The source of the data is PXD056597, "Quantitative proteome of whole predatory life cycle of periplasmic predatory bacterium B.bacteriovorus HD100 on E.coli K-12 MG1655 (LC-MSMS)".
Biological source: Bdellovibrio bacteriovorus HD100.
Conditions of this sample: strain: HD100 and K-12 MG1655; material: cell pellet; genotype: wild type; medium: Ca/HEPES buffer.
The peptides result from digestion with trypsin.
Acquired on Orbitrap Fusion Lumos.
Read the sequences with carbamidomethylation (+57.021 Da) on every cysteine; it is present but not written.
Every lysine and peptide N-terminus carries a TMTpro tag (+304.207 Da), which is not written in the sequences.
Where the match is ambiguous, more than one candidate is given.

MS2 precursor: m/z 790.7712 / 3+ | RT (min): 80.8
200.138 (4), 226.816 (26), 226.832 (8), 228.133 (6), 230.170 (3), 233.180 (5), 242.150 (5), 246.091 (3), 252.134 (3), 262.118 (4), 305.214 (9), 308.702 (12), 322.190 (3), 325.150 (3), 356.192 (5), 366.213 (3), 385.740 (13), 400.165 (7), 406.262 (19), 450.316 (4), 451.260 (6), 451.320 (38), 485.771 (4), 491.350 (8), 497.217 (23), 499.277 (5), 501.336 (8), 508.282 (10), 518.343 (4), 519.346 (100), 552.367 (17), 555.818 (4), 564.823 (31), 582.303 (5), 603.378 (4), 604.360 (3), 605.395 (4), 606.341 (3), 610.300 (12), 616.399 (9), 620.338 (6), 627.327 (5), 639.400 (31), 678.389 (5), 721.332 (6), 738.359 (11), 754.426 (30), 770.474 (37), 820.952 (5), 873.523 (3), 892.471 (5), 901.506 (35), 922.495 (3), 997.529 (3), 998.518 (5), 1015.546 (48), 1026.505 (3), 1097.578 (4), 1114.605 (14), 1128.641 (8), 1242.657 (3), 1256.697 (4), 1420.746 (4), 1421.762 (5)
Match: TLPPGMNLQVNFDSTK (0.98)
PTMs: only the fixed ones; Chemical formula: C93[13C]14H174N22[15N]4O31S; Monoisotopic mass: 2369.2910 Da; Precursor mass error: +0.3 ppm; Matched intensity: 62%; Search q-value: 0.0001; Protein's organism: Bdellovibrio bacteriovorus; Precursor neutral mass: 2369.292 Da
Peak labels: y1 at 451.320 | y2 at 552.367 | y3 at 639.400 | y4 at 754.426 | y7 at 1114.605 | y8 at 1242.657 | b1 at 406.262 | b2 at 519.346 | b3 at 616.399 | b5 at 770.474 | b6 at 901.506 | b8 at 1128.641 | b9 at 1256.697 | y7-NH3 at 1097.578 | b2-H2O at 501.336 | a2 at 491.350 | a6 at 873.523 | internal NL-CO at 200.138 | internal NL at 228.133 | internal LQ at 242.150 | internal MN at 246.091 | internal PPG at 252.134 | internal NF at 262.118 | internal NLQ at 356.192 | internal PGMN at 400.165 | internal PPGMN at 497.217 | internal PPGMNL at 610.300 | cleaved tag at 305.214